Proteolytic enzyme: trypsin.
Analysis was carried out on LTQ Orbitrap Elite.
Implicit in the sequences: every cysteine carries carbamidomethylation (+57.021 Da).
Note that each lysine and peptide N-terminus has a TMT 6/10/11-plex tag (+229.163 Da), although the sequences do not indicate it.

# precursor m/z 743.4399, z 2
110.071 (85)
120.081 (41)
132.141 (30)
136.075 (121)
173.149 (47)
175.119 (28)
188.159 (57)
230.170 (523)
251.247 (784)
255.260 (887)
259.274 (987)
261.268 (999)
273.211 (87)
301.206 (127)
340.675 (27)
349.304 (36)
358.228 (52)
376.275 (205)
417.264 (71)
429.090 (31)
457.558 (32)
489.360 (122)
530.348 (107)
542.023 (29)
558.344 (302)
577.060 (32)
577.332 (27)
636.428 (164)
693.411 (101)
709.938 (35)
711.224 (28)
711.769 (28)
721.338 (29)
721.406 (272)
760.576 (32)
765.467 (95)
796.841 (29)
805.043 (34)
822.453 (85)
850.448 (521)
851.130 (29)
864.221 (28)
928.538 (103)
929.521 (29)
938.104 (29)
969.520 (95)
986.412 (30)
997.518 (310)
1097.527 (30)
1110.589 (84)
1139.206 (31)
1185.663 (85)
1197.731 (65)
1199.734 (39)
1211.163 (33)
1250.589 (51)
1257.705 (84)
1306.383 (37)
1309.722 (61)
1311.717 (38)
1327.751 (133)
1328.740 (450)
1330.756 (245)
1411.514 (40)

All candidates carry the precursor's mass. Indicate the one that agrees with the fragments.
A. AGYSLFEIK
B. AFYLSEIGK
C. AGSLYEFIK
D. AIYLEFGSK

It is C, AGSLYEFIK. Totals of matched b and y ions: 9 for A, 4 for B, 12 for C and 4 for D.

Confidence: 99%
Peak assignments: 230.17 [intact tag] | 850.45 [b6] | 997.52 [b7] | 558.34 [b4] | 721.41 [b5] | 376.28 [y1] | 636.43 [y3] | 301.21 [b1] | 489.36 [y2] | 136.08 [immonium Y] | 530.35 [a4] | 928.54 [y5] | 693.41 [a5] | 969.52 [a7] | 765.47 [y4] | 273.21 [a1] | 822.45 [a6] | 1185.66 [y8] | 417.26 [a3] | 358.23 [b2] | 120.08 [immonium F]